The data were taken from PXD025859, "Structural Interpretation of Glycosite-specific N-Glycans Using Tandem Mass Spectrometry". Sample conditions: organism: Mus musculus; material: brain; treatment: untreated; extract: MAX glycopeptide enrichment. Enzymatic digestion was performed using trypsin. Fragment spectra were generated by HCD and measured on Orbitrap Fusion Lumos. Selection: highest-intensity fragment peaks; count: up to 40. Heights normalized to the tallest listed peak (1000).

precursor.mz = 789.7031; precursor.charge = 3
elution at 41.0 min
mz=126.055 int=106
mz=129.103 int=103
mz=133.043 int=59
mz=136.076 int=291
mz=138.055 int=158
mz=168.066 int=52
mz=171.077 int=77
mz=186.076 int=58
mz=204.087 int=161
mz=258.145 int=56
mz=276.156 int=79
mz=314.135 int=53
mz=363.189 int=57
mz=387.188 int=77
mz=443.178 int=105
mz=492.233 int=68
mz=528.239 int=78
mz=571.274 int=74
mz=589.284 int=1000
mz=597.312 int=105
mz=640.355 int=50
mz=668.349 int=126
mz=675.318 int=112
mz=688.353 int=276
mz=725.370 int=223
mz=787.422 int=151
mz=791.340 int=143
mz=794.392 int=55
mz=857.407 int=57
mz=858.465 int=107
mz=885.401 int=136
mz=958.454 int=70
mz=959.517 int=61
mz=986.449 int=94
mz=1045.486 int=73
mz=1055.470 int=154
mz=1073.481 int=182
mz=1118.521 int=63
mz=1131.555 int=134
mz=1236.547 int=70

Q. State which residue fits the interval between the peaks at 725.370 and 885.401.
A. The gap comes to 160.031. The residue that fits is cysteine (C) with carbamidomethylation, residue mass 160.031.

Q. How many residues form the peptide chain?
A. Its length is 23 residues.

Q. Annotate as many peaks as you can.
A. 276.156 [y2 +EK], 492.233 [y4 +SE], 589.284 [y5 +P], 688.353 [y6 +V], 787.422 [y7 +V], 858.465 [y8 +A], 1131.555 [y11 +GDT], 597.312 [b6], 668.349 [b7 +A], 725.370 [b8 +G], 363.189 [b8 2+], 885.401 [b9 +C[Carbamidomethyl]], 986.449 [b10 +T], 1073.481 [b11 +S], 1236.547 [b12 +Y], 129.103 [y1-H2O], 258.145 [y2-H2O], 387.188 [y3-H2O], 571.274 [y5-H2O], 1055.470 [b11-H2O], 528.239 [b11-H2O 2+], 640.355 [a7], 857.407 [a9], 958.454 [a10], 1045.486 [a11], 314.135 [internal PSE], 443.178 [internal PSEE], 133.043 [imm C(cam)], 136.076 [imm Y]

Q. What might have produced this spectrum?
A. RPGASQAGC[Carbamidomethyl]TSYGDTAVVPSEEK
Chance of being right: 99%